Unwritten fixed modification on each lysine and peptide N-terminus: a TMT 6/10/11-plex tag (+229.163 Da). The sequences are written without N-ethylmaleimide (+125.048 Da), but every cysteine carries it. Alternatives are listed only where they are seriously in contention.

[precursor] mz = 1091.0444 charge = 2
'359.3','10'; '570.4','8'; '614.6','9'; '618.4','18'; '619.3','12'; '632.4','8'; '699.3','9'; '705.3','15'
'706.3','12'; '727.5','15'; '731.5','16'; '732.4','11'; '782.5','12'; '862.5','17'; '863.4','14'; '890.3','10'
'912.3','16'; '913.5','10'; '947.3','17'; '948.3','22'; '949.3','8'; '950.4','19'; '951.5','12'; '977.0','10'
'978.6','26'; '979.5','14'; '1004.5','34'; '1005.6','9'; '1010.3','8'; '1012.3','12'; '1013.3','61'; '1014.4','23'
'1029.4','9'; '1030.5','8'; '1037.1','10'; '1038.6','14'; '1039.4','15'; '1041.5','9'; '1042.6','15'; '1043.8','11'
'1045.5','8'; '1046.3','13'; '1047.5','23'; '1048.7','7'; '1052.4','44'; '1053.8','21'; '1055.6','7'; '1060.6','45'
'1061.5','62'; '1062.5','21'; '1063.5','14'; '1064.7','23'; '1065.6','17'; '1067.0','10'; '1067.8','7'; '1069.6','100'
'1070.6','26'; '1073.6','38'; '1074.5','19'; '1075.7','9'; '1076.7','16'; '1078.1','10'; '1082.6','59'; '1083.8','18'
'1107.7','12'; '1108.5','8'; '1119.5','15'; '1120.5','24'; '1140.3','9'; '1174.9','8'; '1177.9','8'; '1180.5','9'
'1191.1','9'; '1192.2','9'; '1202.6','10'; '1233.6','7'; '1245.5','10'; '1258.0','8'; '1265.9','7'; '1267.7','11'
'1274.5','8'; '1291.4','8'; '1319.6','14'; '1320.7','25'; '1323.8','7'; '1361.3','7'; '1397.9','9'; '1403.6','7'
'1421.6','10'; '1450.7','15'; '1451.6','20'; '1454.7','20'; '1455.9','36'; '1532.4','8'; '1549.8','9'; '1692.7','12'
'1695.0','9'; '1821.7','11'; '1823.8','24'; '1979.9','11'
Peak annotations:
m/z 618.4: b_3
m/z 862.5: b_5
m/z 731.5: b_4
m/z 1450.7: y_12
m/z 1119.5: y_9
m/z 1319.6: y_11
m/z 782.5: y_13(2+)
m/z 890.3: y_7
m/z 1549.8: b_11
m/z 632.4: y_5
m/z 1045.5: b_7-NH3
m/z 1274.5: b_9-NH3
m/z 1403.6: b_10-NH3
Candidate: MEQLMSITQEETENLR, probability 0.90
Calculated monoisotopic mass: 2180.0656 Da
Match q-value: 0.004
Protein match: E3 ubiquitin-protein ligase LRSAM1 (Lrsam1, Q80ZI6)
Species: Mus musculus
Measured neutral mass: 2180.074 Da

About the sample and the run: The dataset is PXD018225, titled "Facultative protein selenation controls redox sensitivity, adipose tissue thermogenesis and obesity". Material from Mus musculus was analysed. The study developed a mass spectrometric method to detect selenium incorporated into proteins in place of sulfur, focusing on thermogenic adipose tissue in mice. It examined facultative selenocysteine incorporation at cysteine sites such as UCP1 C253 and the effect of dietary selenium supplementation. Digestion of the proteins employed trypsin. Recorded with CID fragmentation (instrument: LTQ Orbitrap Velos). Expect fragment mass errors of up to 0.5 m/z.